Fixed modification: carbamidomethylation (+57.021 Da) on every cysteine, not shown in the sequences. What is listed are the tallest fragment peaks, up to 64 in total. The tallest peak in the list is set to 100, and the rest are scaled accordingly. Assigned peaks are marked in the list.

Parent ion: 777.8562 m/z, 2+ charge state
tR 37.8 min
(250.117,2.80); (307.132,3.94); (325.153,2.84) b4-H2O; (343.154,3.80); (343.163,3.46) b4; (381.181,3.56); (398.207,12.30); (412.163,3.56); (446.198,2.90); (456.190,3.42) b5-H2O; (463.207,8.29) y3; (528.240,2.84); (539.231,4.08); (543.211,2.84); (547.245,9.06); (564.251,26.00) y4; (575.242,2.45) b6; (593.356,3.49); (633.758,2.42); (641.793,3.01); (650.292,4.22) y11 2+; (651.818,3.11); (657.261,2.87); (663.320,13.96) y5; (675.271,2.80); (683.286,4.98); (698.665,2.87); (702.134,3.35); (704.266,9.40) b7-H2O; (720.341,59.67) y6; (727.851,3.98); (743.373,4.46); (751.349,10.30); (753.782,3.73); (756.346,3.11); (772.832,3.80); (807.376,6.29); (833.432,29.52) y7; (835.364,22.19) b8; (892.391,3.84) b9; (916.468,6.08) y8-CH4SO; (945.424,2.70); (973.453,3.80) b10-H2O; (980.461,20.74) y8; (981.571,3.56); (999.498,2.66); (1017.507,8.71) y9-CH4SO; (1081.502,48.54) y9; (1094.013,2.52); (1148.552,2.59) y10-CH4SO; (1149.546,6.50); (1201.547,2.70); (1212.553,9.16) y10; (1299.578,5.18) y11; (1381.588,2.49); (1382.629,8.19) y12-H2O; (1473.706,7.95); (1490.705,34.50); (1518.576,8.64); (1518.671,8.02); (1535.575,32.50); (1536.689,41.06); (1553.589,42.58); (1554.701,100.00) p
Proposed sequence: GPTSMTM(ox)LGVTCQR
Estimated confidence: firm
PTMs: oxidation on M7
Formula: C61H107N19O22S3
Monoisotopic mass: 1553.7000 Da
Matched intensity: 56%
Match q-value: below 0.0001

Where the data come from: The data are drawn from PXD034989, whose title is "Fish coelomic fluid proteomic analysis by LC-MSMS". The protease here was trypsin. MS instrument: timsTOF Pro.